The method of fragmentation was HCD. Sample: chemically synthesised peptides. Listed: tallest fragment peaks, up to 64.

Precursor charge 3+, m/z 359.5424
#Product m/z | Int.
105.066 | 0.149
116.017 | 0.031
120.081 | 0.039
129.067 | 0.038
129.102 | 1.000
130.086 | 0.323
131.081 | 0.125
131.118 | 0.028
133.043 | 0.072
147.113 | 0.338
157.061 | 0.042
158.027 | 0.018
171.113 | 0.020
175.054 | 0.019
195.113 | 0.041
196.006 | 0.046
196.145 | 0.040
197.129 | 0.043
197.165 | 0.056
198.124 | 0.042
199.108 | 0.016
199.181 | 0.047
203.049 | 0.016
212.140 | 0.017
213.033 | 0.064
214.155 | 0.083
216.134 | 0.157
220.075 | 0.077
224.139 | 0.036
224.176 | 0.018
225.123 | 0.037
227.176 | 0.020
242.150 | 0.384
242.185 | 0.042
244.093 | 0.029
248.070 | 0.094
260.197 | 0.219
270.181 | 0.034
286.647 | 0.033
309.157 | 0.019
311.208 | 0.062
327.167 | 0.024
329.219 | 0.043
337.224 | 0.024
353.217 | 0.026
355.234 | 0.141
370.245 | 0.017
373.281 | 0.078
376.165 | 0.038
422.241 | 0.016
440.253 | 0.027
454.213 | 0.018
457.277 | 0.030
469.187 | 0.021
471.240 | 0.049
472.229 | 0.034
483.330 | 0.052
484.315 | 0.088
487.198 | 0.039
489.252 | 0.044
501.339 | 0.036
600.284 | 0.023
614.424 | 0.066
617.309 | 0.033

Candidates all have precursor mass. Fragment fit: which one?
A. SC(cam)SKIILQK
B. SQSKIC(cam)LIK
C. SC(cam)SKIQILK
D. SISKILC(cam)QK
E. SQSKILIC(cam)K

Option C. Count of matched b and y ions: 4 for A, 3 for B, 6 for C, 1 for D and 1 for E.

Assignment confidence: 99%
Peak annotations:
y1-H2O 129.102
y1 147.113
y1-NH3 130.086
y2 260.197
internal-IQI 355.234
b2 248.070
y4-NH3 484.315
y3 373.281
a2 220.075
C(cam) immonium 133.043
y5 614.424
internal-SKI-H2O 311.208
y4-H2O 483.330
internal-C(cam)SKI 489.252
internal-SKI 329.219
y2-H2O 242.185
internal-C(cam)SK 376.165
y4 501.339
internal-SKIQ 457.277
internal-KIQ 370.245